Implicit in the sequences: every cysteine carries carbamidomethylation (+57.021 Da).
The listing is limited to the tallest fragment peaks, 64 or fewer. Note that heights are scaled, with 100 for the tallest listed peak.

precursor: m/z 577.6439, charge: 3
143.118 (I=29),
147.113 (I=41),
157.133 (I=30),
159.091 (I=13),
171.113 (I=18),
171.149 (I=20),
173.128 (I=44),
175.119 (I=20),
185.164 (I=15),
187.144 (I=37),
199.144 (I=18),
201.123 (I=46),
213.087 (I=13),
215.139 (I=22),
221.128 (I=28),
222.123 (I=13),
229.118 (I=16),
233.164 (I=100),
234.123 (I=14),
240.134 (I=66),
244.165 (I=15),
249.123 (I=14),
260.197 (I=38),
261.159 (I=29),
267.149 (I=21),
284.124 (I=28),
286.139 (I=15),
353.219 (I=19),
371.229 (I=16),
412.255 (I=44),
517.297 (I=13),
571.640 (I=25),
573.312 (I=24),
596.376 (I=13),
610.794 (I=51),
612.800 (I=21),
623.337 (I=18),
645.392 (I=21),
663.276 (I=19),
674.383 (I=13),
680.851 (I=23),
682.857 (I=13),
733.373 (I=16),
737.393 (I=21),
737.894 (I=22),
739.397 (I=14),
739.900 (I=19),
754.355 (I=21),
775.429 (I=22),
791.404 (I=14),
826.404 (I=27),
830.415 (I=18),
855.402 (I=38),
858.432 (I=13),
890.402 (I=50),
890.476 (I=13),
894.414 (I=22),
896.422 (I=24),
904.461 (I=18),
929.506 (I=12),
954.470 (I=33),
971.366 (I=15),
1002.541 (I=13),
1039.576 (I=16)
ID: EKLDATADEIKQEIK, very high, 99%
PTMs: none
Chemical formula: C74H127N19O28
Intensity explained: 22%
Assignments: 147.113 is y1 +K; 260.197 is y2 +I; 517.297 is y4 +QE; 645.392 is y5 +K; 1002.541 is y8 +DEI; 623.337 is y11++ +ATA; 680.851 is y12++ +D; 737.393 is y13++ +L; 371.229 is b3 +EKL; 240.134 is b2-H2O; 353.219 is b3-H2O; 571.640 is p-H2O+++; 737.894 is y13++ isotope

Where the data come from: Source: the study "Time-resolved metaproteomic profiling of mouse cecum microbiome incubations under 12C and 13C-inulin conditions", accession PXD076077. The peptides result from digestion with trypsin. Instrument = Orbitrap Fusion; fragmentation = HCD.